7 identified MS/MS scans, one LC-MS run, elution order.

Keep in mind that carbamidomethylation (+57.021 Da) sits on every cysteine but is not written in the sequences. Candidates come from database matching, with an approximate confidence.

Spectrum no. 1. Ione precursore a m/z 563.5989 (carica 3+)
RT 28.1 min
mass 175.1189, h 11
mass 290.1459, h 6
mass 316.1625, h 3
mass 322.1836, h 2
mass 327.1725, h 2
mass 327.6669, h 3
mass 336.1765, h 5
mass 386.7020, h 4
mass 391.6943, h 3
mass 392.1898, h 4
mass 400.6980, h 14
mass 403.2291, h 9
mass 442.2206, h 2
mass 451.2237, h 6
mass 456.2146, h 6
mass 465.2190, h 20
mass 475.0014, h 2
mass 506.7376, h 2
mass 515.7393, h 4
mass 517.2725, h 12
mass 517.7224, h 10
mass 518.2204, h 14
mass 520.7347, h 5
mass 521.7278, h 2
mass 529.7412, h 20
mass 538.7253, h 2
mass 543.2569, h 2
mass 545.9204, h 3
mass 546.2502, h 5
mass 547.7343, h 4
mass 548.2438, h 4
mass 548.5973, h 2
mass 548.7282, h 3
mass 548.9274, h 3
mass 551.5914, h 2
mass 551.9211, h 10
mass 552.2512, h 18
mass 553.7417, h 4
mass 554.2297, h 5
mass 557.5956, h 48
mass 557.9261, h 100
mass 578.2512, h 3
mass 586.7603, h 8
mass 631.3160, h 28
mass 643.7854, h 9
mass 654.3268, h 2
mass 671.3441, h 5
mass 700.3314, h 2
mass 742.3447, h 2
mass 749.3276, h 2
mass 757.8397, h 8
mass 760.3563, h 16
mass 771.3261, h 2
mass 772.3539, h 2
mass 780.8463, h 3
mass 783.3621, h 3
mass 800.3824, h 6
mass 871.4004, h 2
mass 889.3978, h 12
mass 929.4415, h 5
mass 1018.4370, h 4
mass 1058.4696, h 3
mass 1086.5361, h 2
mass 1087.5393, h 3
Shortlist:
- KRQEEEEENNLDR: near certain
Explained intensity: 76%
Backbone bonds with an ion: 9 of 12
Measured neutral mass: 1687.775 Da
Matched peaks: {"y1": 175.1189, "y2": 290.1459, "y5^2": 316.1625, "b5-18^2": 327.1725, "b5-17^2": 327.6669, "b5^2": 336.1765, "b6-18^2": 391.6943, "b6-17^2": 392.1898, "b6^2": 400.6980, "y3": 403.2291, "b7-18^2": 456.2146, "b7^2": 465.2190, "y4": 517.2725, "b8-18^2": 520.7347, "b8^2": 529.7412, "p-18^3": 557.5956, "p-17^3": 557.9261, "b9-17^2": 578.2512, "b9^2": 586.7603, "y5": 631.3160, "b10^2": 643.7854, "b5-17": 654.3268, "b5": 671.3441, "b11^2": 700.3314, "y6-18": 742.3447, "b12-17^2": 749.3276, "b12^2": 757.8397, "y6": 760.3563, "y12^2": 780.8463, "b6-17": 783.3621, "b6": 800.3824, "y7": 889.3978, "b7": 929.4415, "y8": 1018.4370, "b8": 1058.4696}

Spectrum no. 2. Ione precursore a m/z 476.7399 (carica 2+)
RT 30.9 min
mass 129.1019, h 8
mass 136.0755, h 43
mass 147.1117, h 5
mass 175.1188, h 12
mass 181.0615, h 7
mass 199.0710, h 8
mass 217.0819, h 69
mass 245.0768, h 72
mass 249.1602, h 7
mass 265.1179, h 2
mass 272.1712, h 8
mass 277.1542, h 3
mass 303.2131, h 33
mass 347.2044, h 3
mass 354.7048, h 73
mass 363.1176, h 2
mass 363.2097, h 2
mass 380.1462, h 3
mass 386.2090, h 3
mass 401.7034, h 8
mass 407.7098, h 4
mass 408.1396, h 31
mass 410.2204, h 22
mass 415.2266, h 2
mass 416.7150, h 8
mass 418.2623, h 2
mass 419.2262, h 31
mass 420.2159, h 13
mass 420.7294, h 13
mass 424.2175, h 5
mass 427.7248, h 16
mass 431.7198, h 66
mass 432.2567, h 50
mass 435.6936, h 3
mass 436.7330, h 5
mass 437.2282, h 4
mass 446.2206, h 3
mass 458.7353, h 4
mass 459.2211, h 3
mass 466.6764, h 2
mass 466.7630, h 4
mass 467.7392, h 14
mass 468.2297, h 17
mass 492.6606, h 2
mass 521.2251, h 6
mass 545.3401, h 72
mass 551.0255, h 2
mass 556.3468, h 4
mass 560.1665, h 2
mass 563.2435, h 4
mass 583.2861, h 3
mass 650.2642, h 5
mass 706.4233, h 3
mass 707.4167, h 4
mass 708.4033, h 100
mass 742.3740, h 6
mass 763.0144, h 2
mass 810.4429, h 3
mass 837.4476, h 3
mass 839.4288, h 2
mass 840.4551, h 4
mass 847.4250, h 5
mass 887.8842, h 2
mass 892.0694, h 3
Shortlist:
- DEYIEKR: near certain
Explained intensity: 72%
Backbone bonds with an ion: 6 of 6
Measured neutral mass: 951.465 Da
Matched peaks: {"imm(Y)": 136.0755, "y1": 175.1188, "a2": 217.0819, "b2": 245.0768, "int. YI-28": 249.1602, "int. YI": 277.1542, "y2": 303.2131, "y5^2": 354.7048, "a3": 380.1462, "b3": 408.1396, "y6-18^2": 410.2204, "y3-17": 415.2266, "y6^2": 419.2262, "y3": 432.2567, "p-18^2": 467.7392, "p-17^2": 468.2297, "b4": 521.2251, "y4": 545.3401, "b5": 650.2642, "y5": 708.4033, "y6": 837.4476}

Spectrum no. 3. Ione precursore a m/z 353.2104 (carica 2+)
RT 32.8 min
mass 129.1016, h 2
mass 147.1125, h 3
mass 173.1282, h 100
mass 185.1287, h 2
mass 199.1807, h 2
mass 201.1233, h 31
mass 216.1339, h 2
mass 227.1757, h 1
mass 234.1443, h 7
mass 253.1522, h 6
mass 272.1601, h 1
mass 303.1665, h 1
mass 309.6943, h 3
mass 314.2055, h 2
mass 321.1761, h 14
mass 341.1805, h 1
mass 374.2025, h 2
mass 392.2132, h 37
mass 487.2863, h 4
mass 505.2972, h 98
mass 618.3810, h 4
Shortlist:
- SLIASSK: near certain
Explained intensity: 100%
Backbone bonds with an ion: 6 of 6
Measured neutral mass: 704.406 Da
Matched peaks: {"y1-18": 129.1016, "y1": 147.1125, "a2": 173.1282, "int. IA": 185.1287, "int. LI-28": 199.1807, "b2": 201.1233, "y2-18": 216.1339, "int. LI": 227.1757, "y2": 234.1443, "y5^2": 253.1522, "int. IAS": 272.1601, "y3-18": 303.1665, "y6^2": 309.6943, "b3": 314.2055, "y3": 321.1761, "y4-18": 374.2025, "y4": 392.2132, "y5-18": 487.2863, "y5": 505.2972, "y6": 618.3810}

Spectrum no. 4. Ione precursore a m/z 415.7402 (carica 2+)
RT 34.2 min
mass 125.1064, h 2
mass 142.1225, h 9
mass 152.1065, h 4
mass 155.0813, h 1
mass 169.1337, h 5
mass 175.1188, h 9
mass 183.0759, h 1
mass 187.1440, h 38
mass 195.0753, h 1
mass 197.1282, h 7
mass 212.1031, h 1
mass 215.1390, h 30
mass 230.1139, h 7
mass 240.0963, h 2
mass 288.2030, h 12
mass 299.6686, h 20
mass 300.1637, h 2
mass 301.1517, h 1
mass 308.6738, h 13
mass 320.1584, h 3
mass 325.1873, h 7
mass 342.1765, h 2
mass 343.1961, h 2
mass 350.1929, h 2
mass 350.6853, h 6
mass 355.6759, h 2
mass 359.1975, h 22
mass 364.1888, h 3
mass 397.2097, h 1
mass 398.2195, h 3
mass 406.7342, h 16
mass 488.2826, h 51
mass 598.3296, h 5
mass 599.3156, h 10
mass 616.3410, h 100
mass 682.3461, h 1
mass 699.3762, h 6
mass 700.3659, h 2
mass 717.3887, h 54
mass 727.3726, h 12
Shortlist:
- LTQAEIR: near certain
Explained intensity: 89%
Backbone bonds with an ion: 5 of 6
Measured neutral mass: 829.466 Da
Matched peaks: {"y1": 175.1188, "a2": 187.1440, "b2-18": 197.1282, "int. TQ-18": 212.1031, "b2": 215.1390, "int. TQ": 230.1139, "y2": 288.2030, "y5-18^2": 299.6686, "y5-17^2": 300.1637, "int. TQA": 301.1517, "y5^2": 308.6738, "b3-18": 325.1873, "b3": 343.1961, "y6-18^2": 350.1929, "y6-17^2": 350.6853, "y6^2": 359.1975, "b4-17": 397.2097, "p-18^2": 406.7342, "y4": 488.2826, "y5-18": 598.3296, "y5-17": 599.3156, "y5": 616.3410, "y6-18": 699.3762, "y6-17": 700.3659, "y6": 717.3887}

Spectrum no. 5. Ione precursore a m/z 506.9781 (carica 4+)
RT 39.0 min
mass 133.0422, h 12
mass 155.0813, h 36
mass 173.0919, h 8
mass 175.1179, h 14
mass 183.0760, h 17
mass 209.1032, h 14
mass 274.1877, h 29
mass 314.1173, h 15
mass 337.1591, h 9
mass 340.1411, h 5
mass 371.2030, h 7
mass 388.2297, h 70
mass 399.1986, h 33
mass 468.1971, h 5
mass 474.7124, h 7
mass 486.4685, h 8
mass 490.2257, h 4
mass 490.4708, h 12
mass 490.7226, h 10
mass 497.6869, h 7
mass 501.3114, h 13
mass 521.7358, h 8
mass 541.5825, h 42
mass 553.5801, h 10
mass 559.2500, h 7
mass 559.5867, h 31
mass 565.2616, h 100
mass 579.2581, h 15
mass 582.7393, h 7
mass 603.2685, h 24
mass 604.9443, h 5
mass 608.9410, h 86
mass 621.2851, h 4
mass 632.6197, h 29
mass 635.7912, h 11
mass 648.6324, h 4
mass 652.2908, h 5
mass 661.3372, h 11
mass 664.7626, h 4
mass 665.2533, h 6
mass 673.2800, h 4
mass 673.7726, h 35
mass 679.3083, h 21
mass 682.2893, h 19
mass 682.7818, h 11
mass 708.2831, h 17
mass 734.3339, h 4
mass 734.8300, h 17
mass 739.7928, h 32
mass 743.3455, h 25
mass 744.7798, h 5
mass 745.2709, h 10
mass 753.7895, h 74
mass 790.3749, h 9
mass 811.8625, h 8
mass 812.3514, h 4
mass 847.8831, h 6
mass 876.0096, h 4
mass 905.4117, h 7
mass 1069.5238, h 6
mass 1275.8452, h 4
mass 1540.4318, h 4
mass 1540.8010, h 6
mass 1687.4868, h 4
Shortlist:
- EAMAHQSLDHDECLNVR: near certain
Explained intensity: 67%
Backbone bonds with an ion: 16 of 16
Measured neutral mass: 2023.883 Da
Matched peaks: {"imm(C(cam))": 133.0422, "a2": 173.0919, "y1": 175.1179, "b2-18": 183.0760, "int. AH": 209.1032, "y2": 274.1877, "b3-18": 314.1173, "int. AHQ": 337.1591, "int. MAH": 340.1411, "y3-17": 371.2030, "y3": 388.2297, "y4": 501.3114, "y8^2": 521.7358, "y13^3": 541.5825, "y14^3": 565.2616, "y9^2": 579.2581, "y15^3": 608.9410, "y16^3": 632.6197, "y10^2": 635.7912, "y5": 661.3372, "b12-18^2": 673.7726, "y11^2": 679.3083, "b12^2": 682.7818, "y12-18^2": 734.3339, "y12-17^2": 734.8300, "y12^2": 743.3455, "b13-18^2": 753.7895, "y6": 790.3749, "y13^2": 811.8625, "y7": 905.4117}

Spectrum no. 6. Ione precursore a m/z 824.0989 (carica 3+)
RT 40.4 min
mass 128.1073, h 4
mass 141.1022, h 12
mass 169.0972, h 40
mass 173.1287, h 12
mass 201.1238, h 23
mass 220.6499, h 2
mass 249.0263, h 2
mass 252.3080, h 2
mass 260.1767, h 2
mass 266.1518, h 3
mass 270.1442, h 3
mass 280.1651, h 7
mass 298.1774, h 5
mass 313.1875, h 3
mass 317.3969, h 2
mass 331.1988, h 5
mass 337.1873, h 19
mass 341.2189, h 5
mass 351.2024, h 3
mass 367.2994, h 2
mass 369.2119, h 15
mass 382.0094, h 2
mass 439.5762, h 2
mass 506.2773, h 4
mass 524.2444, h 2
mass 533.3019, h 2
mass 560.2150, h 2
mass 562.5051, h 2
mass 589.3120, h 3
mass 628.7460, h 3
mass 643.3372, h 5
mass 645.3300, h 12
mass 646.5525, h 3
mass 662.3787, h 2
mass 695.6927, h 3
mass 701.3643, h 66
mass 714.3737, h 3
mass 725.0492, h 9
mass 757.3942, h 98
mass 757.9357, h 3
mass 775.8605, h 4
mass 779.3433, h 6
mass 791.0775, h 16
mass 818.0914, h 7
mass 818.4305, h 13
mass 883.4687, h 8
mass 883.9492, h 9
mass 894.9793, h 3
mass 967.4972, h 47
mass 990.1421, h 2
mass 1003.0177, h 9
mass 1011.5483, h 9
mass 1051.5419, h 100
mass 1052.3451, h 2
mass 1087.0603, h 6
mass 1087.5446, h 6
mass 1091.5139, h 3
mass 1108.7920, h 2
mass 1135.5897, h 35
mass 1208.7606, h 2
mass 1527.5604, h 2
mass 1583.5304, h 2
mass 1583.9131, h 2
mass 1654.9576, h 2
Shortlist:
- VTPAPAPAPESEPSKPSIAPSQPSK: very likely
Explained intensity: 73%
Backbone bonds with an ion: 10 of 24
Measured neutral mass: 2469.275 Da
Matched peaks: {"int. PA-28": 141.1022, "int. PA": 169.0972, "a2": 173.1287, "b2": 201.1238, "int. PAP": 266.1518, "int. TPA": 270.1442, "b3-18": 280.1651, "b3": 298.1774, "y3-18": 313.1875, "y3": 331.1988, "int. PAPA": 337.1873, "a4": 341.2189, "b4-18": 351.2024, "b4": 369.2119, "y10^2": 506.2773, "y6": 643.3372, "y7": 714.3737, "y23^3": 757.3942, "y24^3": 791.0775, "p-18^3": 818.0914, "p-17^3": 818.4305, "y19^2": 967.4972, "y20^2": 1003.0177, "y10": 1011.5483, "y21^2": 1051.5419, "y22^2": 1087.0603, "y23^2": 1135.5897}

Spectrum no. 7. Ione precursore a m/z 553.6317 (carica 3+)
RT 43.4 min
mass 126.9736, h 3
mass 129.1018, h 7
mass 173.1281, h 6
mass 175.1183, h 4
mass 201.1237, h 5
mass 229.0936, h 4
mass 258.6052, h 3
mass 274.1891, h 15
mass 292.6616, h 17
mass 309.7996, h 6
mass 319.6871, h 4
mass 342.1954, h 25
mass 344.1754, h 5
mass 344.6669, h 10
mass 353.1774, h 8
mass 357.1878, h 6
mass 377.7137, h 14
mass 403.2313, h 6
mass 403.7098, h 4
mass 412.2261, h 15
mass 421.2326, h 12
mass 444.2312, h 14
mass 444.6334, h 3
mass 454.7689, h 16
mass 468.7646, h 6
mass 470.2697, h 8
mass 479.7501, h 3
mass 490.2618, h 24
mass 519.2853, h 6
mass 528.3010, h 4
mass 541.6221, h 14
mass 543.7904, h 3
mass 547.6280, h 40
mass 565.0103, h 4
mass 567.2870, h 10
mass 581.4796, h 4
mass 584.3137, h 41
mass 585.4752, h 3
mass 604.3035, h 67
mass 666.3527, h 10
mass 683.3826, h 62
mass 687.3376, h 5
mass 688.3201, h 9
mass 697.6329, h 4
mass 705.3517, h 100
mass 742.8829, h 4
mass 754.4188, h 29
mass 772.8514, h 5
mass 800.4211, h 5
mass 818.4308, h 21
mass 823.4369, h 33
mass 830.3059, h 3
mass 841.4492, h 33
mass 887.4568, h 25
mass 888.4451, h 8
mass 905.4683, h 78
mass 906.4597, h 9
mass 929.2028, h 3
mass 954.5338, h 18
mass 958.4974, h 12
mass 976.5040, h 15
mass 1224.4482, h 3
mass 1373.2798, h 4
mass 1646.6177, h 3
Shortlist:
- KNNINVASLTNSEVR: near certain
Explained intensity: 89%
Backbone bonds with an ion: 12 of 14
Measured neutral mass: 1657.873 Da
Matched peaks: {"int. SL-28": 173.1281, "y1": 175.1183, "int. SL": 201.1237, "int. NN": 229.0936, "y2": 274.1891, "b5^2": 292.6616, "b6^2": 342.1954, "y6-18^2": 344.1754, "y6-17^2": 344.6669, "y6^2": 353.1774, "b3": 357.1878, "b7^2": 377.7137, "y3": 403.2313, "b8-18^2": 412.2261, "b8^2": 421.2326, "y8-18^2": 444.2312, "b9-18^2": 468.7646, "b4": 470.2697, "y9-18^2": 479.7501, "y4": 490.2618, "b10-18^2": 519.2853, "b10^2": 528.3010, "p-18^3": 547.6280, "b5-17": 567.2870, "b5": 584.3137, "y5": 604.3035, "b6-17": 666.3527, "b6": 683.3826, "y6-18": 687.3376, "y6-17": 688.3201, "y6": 705.3517, "b14^2": 742.8829, "b7": 754.4188, "y7-18": 800.4211, "y7": 818.4308, "b8-18": 823.4369, "b8": 841.4492, "y8-18": 887.4568, "y8-17": 888.4451, "y8": 905.4683, "b9": 954.5338, "y9-18": 958.4974, "y9": 976.5040}

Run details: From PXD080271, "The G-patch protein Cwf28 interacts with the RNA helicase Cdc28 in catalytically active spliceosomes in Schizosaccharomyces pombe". Taxon: Schizosaccharomyces pombe. Sample details: strain: h- cwf28-TAP::KanMX4; genotype: Cwf28 C-terminally TAP-tagged; material: tandem affinity purification eluate from cells; treatment: bait: Cwf28-TAP; medium: YE + 5S, 32 °C; extract: tandem affinity purification, tryptic digest. Enzymatic digestion was performed using trypsin. Instrument: LTQ Orbitrap Elite (fragmentation by HCD).